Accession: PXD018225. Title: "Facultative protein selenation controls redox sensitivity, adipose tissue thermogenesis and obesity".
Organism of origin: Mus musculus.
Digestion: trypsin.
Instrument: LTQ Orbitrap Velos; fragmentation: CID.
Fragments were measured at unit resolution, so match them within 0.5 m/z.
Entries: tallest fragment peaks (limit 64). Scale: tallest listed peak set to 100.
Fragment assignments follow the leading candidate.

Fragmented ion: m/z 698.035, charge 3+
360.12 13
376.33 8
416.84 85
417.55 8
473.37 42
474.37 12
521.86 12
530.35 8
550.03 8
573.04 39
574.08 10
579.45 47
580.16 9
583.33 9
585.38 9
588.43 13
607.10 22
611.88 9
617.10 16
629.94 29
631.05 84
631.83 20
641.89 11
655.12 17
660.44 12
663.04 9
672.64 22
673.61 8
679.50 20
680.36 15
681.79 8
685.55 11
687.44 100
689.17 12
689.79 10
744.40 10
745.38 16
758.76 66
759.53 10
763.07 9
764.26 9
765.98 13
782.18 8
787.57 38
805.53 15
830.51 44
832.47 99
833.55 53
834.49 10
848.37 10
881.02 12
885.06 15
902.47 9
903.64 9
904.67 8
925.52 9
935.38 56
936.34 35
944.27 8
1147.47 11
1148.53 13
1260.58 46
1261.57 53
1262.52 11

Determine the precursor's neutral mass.
From (m/z − 1.00728) × 3 we get 2091.083 Da.

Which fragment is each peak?
y1 376.33 | y3 588.43 | y5 832.47 | y5++ 416.84 | y8++ 579.45 | b5 935.38 | b7 1147.47 | b8 1260.58 | b8++ 631.05 | y2 or y6++ 473.37 | y10++ or b9++ 679.50 | y5 isotope 833.55 | b5 isotope 936.34

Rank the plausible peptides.
(+229.16)-YC(+125.05)NSLPDIPFDPK(+229.16) [secure, 99%]